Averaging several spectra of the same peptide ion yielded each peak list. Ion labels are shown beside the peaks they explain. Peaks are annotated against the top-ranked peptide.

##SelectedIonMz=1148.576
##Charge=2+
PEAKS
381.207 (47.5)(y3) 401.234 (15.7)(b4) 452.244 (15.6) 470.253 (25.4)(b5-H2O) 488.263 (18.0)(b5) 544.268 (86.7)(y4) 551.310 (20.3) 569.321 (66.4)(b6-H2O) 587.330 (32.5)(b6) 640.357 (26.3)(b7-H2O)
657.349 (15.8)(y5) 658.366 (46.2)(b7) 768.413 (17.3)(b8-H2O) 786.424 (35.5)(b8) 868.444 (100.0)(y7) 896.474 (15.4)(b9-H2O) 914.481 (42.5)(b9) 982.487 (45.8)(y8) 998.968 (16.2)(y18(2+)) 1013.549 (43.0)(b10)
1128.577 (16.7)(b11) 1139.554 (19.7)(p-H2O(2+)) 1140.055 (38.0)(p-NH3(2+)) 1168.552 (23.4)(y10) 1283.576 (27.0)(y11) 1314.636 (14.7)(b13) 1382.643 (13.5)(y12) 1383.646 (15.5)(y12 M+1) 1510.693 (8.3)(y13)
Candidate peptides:
1. SLVTSVAQQVDGENPNLYFSK 0.99
Theoretical neutral mass: 2295.1383 Da

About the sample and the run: Organism of origin: Zea mays. For these spectra the fragmentation method was CID.